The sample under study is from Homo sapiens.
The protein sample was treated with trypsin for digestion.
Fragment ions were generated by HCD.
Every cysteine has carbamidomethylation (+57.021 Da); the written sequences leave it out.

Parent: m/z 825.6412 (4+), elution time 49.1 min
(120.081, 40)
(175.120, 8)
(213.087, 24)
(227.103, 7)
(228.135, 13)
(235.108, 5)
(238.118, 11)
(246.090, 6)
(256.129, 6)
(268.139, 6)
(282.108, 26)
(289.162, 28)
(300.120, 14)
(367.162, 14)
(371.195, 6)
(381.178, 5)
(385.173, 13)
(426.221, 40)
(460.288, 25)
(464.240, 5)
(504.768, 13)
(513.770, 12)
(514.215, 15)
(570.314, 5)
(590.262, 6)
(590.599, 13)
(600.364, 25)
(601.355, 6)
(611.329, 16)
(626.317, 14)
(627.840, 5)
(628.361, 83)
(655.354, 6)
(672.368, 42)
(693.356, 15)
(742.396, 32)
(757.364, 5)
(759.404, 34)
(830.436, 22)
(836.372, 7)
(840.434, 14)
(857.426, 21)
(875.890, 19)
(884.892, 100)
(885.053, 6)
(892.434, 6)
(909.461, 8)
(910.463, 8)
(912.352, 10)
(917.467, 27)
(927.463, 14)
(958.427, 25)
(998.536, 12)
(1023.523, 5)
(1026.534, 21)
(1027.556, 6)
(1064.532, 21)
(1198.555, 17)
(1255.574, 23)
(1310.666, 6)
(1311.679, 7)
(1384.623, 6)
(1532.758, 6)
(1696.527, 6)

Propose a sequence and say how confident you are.
QRFPVPDSVLNMFPGTEEGPEDDSTKHGGR
How sure: 98%

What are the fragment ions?
y1 at 175.120; y3 at 289.162; y4 at 426.221; y6 at 655.354; y7 at 742.396; y8 at 857.426; y11 at 1198.555; y12 at 1255.574; y13 at 1384.623; y16(2+) at 836.372; y17(2+) at 884.892; y17(3+) at 590.262; y18(2+) at 958.427; b5 at 628.361; b7 at 840.434; b8 at 927.463; b8(2+) at 464.240; b9 at 1026.534; b9(2+) at 513.770; b10(2+) at 570.314; y17-H2O(2+) at 875.890; b2-NH3 at 268.139; b5-NH3 at 611.329; b8-H2O at 909.461; b9-H2O(2+) at 504.768; a5 at 600.364; PD internal at 213.087; PE internal at 227.103; LN internal at 228.135; PGT-H2O internal at 238.118; NM internal at 246.090; PGT internal at 256.129; PDS-H2O internal at 282.108; PDS internal at 300.120; PGTE internal at 385.173; PGTEE internal at 514.215; PDSVLN internal at 626.317; immonium F at 120.081; y17(3+)+i at 590.599; b8-H2O+i at 910.463

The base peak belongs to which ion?
m/z: 884.892 | Ion: y17(2+) | Description: the last 17 residues (PGTEEGPEDDSTKHGGR), charge 2+

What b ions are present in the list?
b5, b7, b8, b9 and b10.

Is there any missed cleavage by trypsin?
The missed-cleavage count is 2, with no cut after R2 and K26.

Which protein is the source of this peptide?
U6 snRNA phosphodiesterase 1 (USB1, Q9BQ65), residues 41 to 70.